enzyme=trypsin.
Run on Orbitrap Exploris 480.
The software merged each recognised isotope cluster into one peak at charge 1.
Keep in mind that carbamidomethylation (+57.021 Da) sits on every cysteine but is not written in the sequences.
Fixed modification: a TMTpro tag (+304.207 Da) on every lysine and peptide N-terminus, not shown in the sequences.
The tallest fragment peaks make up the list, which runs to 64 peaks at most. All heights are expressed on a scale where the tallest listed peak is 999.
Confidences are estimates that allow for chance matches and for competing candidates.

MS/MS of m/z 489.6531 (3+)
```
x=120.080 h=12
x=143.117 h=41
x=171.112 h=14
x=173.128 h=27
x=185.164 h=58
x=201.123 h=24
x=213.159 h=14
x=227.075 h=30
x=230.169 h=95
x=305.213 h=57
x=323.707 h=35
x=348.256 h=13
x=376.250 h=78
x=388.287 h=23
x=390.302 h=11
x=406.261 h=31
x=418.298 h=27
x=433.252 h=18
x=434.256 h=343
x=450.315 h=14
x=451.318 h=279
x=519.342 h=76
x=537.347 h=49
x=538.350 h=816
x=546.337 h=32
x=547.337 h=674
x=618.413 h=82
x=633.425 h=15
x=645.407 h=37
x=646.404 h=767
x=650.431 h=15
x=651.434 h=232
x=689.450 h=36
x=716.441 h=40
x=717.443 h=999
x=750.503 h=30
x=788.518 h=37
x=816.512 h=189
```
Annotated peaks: 451.32 [y1 +K]; 538.35 [y2 +S]; 651.43 [y3 +I]; 750.50 [y4 +V]; 434.26 [b1 +E]; 547.34 [b2 +L]; 646.40 [b3 +V]; 717.44 [b4 +A]; 816.51 [b5 +V]; 633.43 [y3-H2O]; 406.26 [a1]; 519.34 [a2]; 618.41 [a3]; 689.45 [a4]; 788.52 [a5]; 143.12 [int VA-CO]; 171.11 [int VA]; 173.13 [int IS-CO]; 185.16 [int LV-CO]; 201.12 [int IS]; 213.16 [int LV]; 305.21 [whole tag]
Leading candidate: ELVAVISK 0.99
Molecular formula: C55[13C]14H121N11[15N]4O18 | Calculated monoisotopic mass: 1465.9365 Da | Bonds covered: 7 of 7 | Precursor neutral mass: 1465.937 Da